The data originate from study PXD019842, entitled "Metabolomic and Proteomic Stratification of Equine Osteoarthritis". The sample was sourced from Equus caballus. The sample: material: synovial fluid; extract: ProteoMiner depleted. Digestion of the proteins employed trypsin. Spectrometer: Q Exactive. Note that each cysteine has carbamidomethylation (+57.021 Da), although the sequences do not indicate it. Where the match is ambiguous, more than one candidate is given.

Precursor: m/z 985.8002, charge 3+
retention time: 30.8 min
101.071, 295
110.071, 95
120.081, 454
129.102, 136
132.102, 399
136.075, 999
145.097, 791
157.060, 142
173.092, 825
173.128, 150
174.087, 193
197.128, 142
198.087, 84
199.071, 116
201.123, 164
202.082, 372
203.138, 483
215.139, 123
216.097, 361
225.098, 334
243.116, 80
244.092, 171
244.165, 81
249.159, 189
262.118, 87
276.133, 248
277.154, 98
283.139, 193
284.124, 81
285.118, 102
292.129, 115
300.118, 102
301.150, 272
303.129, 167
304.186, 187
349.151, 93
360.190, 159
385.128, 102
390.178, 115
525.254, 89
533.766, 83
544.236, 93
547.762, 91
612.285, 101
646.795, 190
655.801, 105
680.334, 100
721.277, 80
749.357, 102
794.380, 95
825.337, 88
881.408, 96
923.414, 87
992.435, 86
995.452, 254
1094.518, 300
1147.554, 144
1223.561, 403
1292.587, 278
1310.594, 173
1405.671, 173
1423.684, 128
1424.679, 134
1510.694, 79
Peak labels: 132.102 (y1 +L), 203.138 (y2 +A), 304.186 (y3 +T), 202.082 (b2 +NS), 301.150 (b3 +V), 544.236 (b5 +NE), 881.408 (b8 +LSH), 995.452 (b9 +N), 1094.518 (b10 +V), 547.762 (b10^2), 1223.561 (b11 +E), 612.285 (b11^2), 1310.594 (b12 +S), 655.801 (b12^2), 1423.684 (b13 +I), 283.139 (b3-18), 284.124 (b3-17), 1292.587 (b12-18), 646.795 (b12-18^2), 1405.671 (b13-18), 174.087 (a2), 145.097 (int. TA-28), 173.092 (int. TA), 173.128 (int. LS-28), 197.128 (int. IT-18), 198.087 (int. SQ-18), 201.123 (int. LS), 215.139 (int. IT), 216.097 (int. SQ), 225.098 (int. SH), 244.092 (int. NE), 249.159 (int. YI-28), 262.118 (int. NF), 276.133 (int. FQ), 277.154 (int. YI), 285.118 (int. SQS-18), 292.129 (int. QY), 303.129 (int. SQS), 349.151 (int. SNF), 390.178 (int. NFQ), 101.071 (imm(Q)), 110.071 (imm(H)), 120.081 (imm(F)), 136.075 (imm(Y)), 1424.679 (b13 isotope)
Assignment: NSVNELSHNVESISQSSSSNFQYITAL
Est. probability: 0.99
Formula: C125H195N35O48
Theoretical neutral mass: 2954.3894 Da
Precursor mass error: -3.6 ppm
Intensity explained: 85%
Backbone bonds with an ion: 12 of 26
Protein match: Fibrinogen beta chain (FGB, F6PH38)
Cleavage: one end was not made by the enzyme